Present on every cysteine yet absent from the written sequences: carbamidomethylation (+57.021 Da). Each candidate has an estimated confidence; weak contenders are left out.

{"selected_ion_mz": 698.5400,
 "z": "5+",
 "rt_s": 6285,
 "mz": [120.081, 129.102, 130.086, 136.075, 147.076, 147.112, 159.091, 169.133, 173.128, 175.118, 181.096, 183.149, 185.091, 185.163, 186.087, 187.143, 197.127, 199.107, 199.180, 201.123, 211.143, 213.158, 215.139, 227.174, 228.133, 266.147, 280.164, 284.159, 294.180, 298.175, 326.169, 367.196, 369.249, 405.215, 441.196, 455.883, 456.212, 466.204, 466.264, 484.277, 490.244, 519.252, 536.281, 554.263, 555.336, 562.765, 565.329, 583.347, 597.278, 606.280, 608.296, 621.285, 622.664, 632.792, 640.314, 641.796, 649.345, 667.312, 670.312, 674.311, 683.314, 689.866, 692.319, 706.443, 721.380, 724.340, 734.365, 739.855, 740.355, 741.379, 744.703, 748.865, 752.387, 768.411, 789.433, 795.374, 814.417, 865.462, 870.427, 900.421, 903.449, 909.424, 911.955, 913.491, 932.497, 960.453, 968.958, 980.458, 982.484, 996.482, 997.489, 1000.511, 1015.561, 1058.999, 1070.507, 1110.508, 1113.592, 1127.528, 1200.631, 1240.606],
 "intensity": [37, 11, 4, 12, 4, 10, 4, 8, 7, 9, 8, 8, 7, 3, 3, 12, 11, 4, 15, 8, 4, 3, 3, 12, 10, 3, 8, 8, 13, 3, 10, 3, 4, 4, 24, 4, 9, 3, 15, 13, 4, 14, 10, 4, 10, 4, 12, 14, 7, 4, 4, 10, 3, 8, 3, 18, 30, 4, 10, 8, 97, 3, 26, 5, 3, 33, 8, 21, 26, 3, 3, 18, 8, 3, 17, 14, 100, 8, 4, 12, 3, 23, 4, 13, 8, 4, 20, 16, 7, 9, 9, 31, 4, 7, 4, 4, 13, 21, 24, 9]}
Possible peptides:
#1 RNEHTYVHSSATIPLDDPTLLFANAGMNQFK isolated at M+1, probable, 90%
PTMs: none
Elemental formula: C154H235N43O48S
Theoretical neutral mass: 3486.6990 Da
Intensity explained: 54%
Bonds covered: 18 of 30
Protein's organism: Homo sapiens
Measured neutral mass: 3487.664 Da (M+1 peak)
Fragment assignments:
683.31: b12-H2O++
120.08: F immonium
724.34: y6
740.36: b13-NH3++
692.32: b12++
441.20: int. PLDD
909.42: y8
739.86: b13-H2O++
1127.53: y10
968.96: b17++
641.80: b11++
748.87: b13++
980.46: y9
199.18: int. LL-CO
519.25: b8++
795.37: y7
294.18: y2
136.08: Y immonium
900.42: b7
227.17: int. LL
187.14: int. TI-CO
197.13: int. TI-H2O
129.10: y1-H2O
326.17: int. PLD
536.28: y4
147.11: y1
1240.61: y11
996.48: y18++
181.10: int. PT-H2O
632.79: b11-H2O++
183.15: int. IP-CO
1059.00: b19-H2O++
597.28: b10-H2O++
211.14: int. IP
667.31: y5
1110.51: y10-NH3
606.28: b10++
562.77: b9++
405.22: y3-NH3
130.09: y1-NH3
199.11: int. PT
960.45: b17-NH3++
186.09: int. AN
215.14: int. TI

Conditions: The sample under study is from Homo sapiens. Recorded for this sample: run type: fraction series; strain: HEK293; material: cells; dose: 1 mg peptide; fraction: 03. The protease used was trypsin. Method used for fragmentation: HCD.